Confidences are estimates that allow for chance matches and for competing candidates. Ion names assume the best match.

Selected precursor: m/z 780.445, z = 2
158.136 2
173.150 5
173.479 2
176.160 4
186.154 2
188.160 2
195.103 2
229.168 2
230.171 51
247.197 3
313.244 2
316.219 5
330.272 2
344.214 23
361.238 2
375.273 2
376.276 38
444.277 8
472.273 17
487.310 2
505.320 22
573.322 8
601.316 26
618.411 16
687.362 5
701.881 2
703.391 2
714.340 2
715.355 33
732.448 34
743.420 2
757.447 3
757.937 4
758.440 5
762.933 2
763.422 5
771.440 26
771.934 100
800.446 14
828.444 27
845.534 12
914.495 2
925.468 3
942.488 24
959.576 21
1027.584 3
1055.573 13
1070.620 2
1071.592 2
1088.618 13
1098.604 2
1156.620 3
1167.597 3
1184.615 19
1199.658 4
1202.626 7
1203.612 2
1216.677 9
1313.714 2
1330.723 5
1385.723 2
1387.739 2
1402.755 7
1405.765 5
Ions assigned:
- cleaved tag, 230.171
- a1, 316.219
- b1, 344.214
- y1, 376.276
- a2, 444.277
- b2, 472.273
- y2-H2O, 487.310
- y2, 505.320
- a3, 573.322
- b3, 601.316
- y3, 618.411
- a4, 687.362
- b4, 715.355
- y4, 732.448
- parent-H2O++, 771.440
- parent-NH3++, 771.934
- a5, 800.446
- b5, 828.444
- y5, 845.534
- a6, 914.495
- b6-NH3, 925.468
- b6, 942.488
- y6, 959.576
- b7, 1055.573
- y7-NH3, 1071.592
- y7, 1088.618
- a8, 1156.620
- b8-NH3, 1167.597
- b8, 1184.615
- y8-NH3, 1199.658
- y8, 1216.677
Match: (tmt)-NQENINLEK(tmt) - very strong
PTMs: a TMT 6/10/11-plex tag on the N-terminus and a TMT 6/10/11-plex tag on K9; Elemental formula: C61[13C]8H116N16[15N]2O22; Calculated monoisotopic mass: 1558.8721 Da; Intensity explained: 86%; Backbone bonds with an ion: 8 of 8; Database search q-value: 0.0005; Protein match: 30S ribosomal protein S15 (CHLRE_06g264300v5, A8HWZ8); Residues: 38-46; Protein's organism: Chlamydomonas reinhardtii; Precursor neutral mass: 1558.875 Da; Order not fixed by the main ion series: none

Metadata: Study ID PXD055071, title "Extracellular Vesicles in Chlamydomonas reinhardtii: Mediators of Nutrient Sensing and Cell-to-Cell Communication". The sample comes from Chlamydomonas reinhardtii. Recorded for this sample: material: extracellular vesicles from culture medium. Cleavage enzyme: trypsin. Fragmentation was carried out by HCD, with Orbitrap Fusion as the instrument.